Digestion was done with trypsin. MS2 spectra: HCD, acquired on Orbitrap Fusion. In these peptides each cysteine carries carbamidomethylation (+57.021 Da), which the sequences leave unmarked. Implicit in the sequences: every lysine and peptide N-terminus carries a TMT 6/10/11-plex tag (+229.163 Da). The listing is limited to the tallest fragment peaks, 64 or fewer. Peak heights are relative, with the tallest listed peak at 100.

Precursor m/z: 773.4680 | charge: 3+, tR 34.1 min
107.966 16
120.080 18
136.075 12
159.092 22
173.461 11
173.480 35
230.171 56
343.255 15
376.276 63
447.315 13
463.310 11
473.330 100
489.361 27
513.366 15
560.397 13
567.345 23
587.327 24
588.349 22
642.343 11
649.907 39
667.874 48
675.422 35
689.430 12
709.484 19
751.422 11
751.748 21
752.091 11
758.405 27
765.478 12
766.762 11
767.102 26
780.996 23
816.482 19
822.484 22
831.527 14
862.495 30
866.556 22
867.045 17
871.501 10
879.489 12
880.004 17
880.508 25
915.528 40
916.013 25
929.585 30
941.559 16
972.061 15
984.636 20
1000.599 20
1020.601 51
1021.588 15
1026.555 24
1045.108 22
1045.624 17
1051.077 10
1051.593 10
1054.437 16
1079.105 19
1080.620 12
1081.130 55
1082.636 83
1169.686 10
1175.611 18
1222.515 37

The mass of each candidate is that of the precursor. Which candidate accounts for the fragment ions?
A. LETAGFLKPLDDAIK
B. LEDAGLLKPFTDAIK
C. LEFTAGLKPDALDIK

B

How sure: 99%
Marked peaks:
imm F: 120.08
cleaved tag: 230.17
b1: 343.26
y1: 376.28
y2: 489.36
y3: 560.40
b3: 587.33
b8++: 649.91
y4: 675.42
y8++: 689.43
b11++: 822.48
y12++: 866.56
b12-NH3++: 871.50
b12++: 880.00
b12++ iso1: 880.51
b13++: 915.53
b7: 941.56
b14++: 972.06
y7: 1020.60